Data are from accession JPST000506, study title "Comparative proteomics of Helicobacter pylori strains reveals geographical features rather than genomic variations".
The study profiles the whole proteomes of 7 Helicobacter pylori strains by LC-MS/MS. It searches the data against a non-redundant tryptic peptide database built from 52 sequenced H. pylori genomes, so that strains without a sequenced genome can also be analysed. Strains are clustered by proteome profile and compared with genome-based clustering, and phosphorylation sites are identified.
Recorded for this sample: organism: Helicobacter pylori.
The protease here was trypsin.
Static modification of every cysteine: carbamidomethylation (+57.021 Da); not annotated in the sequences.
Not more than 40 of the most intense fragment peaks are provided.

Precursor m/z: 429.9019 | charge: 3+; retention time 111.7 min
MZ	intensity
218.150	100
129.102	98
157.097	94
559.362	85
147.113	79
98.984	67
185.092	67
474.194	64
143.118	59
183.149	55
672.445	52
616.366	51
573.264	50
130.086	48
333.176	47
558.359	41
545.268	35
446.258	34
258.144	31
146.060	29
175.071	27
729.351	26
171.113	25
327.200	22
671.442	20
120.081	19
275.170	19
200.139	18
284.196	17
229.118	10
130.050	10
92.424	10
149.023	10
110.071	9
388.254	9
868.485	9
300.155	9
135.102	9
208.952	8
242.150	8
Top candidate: DSDRVVGIIDAK
Est. probability: 0.99
Modified residues: none
Explained intensity: 47%
Cleavages seen: 8 of 11
Protein match: Septum site-determining protein MinD (minD, O25098)
Location: 151-162
Species: Helicobacter pylori
Observed mass: 1286.684 Da
Order not shown by the fragments: D1-R4
Marked peaks:
- y1-H2O, 129.102
- y1-NH3, 130.086
- y1, 147.113
- a2, 175.071
- y2-H2O, 200.139
- y2, 218.150
- int GII, 284.196
- int IDA, 300.155
- y3, 333.176
- y4, 446.258
- b4, 474.194
- a5, 545.268
- b5, 573.264
- y6, 616.366
- b7, 729.351